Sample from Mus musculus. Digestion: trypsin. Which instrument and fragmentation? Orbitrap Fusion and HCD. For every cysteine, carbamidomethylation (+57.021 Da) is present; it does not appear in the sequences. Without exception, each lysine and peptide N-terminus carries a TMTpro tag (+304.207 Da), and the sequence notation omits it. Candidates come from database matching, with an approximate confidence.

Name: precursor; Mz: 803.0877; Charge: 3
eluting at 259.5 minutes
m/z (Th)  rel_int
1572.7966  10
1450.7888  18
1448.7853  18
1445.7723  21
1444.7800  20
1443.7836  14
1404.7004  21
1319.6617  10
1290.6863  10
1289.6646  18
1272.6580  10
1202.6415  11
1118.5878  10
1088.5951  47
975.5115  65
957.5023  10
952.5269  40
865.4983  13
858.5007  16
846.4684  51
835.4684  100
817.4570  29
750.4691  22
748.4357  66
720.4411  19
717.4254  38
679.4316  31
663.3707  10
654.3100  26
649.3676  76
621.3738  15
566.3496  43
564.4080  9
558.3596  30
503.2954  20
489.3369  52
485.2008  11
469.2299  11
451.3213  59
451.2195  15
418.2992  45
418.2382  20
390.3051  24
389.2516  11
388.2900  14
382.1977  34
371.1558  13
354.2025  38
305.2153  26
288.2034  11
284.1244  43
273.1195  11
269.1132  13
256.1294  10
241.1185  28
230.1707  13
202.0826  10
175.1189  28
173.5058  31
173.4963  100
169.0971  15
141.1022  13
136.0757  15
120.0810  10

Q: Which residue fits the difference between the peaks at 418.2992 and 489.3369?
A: The gap equals 71.0377 and corresponds to alanine (A), which has a residue mass of 71.0371.

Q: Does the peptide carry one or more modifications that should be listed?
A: No modification to report.

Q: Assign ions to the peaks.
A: 175.1189 -> y1 +R | 288.2034 -> y2 +L | 389.2516 -> y3 +T | 503.2954 -> y4 +N | 717.4254 -> y6 +TL | 846.4684 -> y7 +E | 975.5115 -> y8 +E | 1088.5951 -> y9 +L | 1202.6415 -> y10 +N | 1289.6646 -> y11 +S | 1404.7004 -> y12 +D | 1572.7966 -> y14 +PA | 418.2992 -> b1 +I | 489.3369 -> b2 +A | 649.3676 -> b3 +C | 748.4357 -> b4 +V | 835.4684 -> b5 +S | 1118.5878 -> b8 +PAD | 1319.6617 -> b10 +SN | 957.5023 -> y8-H2O | 817.4570 -> b5-H2O | 390.3051 -> a1 | 621.3738 -> a3 | 720.4411 -> a4 | 141.1022 -> int. PA-CO | 169.0971 -> int. PA | 202.0826 -> int. SN | 256.1294 -> int. SPA | 284.1244 -> int. PAD | 371.1558 -> int. SPAD | 485.2008 -> int. PADSN | 305.2153 -> intact tag

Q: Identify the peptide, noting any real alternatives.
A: IACVSPADSNLEETLNTLR
ID confidence: 99%

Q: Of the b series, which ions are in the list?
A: b1, b2, b3, b4, b5, b8 and b10.

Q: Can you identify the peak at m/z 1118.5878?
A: Assignment for m/z 1118.5878: b8, i.e. the first 8 residues (IACVSPAD), charge 1+.